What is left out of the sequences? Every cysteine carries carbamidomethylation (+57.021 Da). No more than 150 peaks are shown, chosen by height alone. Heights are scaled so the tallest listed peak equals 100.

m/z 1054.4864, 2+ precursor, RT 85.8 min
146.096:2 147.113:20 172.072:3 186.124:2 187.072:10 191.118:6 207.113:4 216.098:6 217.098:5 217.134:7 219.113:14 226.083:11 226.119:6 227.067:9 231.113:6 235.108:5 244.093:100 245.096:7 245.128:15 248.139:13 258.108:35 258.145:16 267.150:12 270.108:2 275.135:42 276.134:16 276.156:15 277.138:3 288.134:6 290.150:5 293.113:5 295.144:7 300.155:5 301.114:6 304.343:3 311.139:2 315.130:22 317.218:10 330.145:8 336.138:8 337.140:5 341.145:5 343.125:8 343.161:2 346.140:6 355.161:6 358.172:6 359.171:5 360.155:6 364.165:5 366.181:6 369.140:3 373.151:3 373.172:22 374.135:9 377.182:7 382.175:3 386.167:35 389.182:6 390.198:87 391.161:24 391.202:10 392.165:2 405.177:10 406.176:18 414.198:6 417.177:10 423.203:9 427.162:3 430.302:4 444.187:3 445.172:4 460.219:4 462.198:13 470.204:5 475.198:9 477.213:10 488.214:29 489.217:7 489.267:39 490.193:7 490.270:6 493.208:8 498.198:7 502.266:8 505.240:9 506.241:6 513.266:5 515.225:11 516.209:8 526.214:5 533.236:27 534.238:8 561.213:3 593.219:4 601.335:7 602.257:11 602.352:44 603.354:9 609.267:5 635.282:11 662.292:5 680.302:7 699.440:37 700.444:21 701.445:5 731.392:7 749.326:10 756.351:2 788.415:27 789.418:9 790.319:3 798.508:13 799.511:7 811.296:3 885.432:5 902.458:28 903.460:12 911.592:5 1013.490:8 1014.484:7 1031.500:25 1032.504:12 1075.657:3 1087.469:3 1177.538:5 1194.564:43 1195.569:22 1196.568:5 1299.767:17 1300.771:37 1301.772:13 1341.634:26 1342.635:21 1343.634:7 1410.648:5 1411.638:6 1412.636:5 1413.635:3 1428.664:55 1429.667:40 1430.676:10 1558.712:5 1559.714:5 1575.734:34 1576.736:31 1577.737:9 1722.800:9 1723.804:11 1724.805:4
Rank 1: AADQFFSFYENGELVNEK
Confidence: 99%
Mods: none
Elemental formula: C96H134N22O32
Calculated mass: 2106.9535 Da
Bond coverage: 15 of 17
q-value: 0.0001
Residues whose order the peaks leave open: A1-D3
Peak assignments: 147.113: y1 | 172.072: internal NG | 187.072: internal AD | 207.113: internal FS-CO | 216.098: internal DQ-CO | 217.098: internal FS-H2O | 235.108: internal FS | 244.093: internal DQ | 245.096: internal DQ iso1 | 248.139: internal QF-CO | 258.108: b3 | 258.145: y2-H2O | 267.150: internal FF-CO | 276.134: internal QF | 276.156: y2 | 277.138: internal QF iso1 | 293.113: internal YE | 295.144: internal FF | 300.155: internal GEL | 301.114: internal ENG | 311.139: internal FY | 315.130: internal ADQ | 343.161: internal VNE | 358.172: a4 | 364.165: internal FFS-H2O | 369.140: b4-NH3 | 373.172: y3-NH3 | 382.175: internal FFS | 386.167: b4 | 390.198: y3 | 391.161: internal DQF | 391.202: y3 iso1 | 392.165: internal DQF iso1 | 414.198: internal NGEL | 423.203: internal QFF | 462.198: internal ADQF | 489.267: y4 | 490.270: y4 iso1 | 505.240: a5 | 506.241: a5 iso1 | 515.225: b5-H2O | 516.209: b5-NH3 | 533.236: b5 | 534.238: b5 iso1 | 602.352: y5 | 603.354: y5 iso1 | 662.292: b6-H2O | 680.302: b6 | 731.392: y6 | 749.326: b7-H2O | 788.415: y7 | 789.418: y7 iso1 | 885.432: y8-NH3 | 902.458: y8 | 903.460: y8 iso1 | 1013.490: y9-H2O | 1014.484: y9-H2O iso1 | 1031.500: y9 | 1032.504: y9 iso1 | 1177.538: y10-NH3 | 1194.564: y10 | 1195.569: y10 iso1 | 1196.568: y10 iso2 | 1341.634: y11 | 1342.635: y11 iso1 | 1343.634: y11 iso2 | 1410.648: y12-H2O | 1411.638: y12-NH3 | 1412.636: y12-NH3 iso1 | 1413.635: y12-NH3 iso2 | 1428.664: y12 | 1429.667: y12 iso1 | 1430.676: y12 iso2 | 1558.712: y13-NH3 | 1559.714: y13-NH3 iso1 | 1575.734: y13 | 1576.736: y13 iso1 | 1577.737: y13 iso2 | 1722.800: y14 | 1723.804: y14 iso1 | 1724.805: y14 iso2

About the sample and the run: Protein cleavage by trypsin. Note that the instrument was Q Exactive.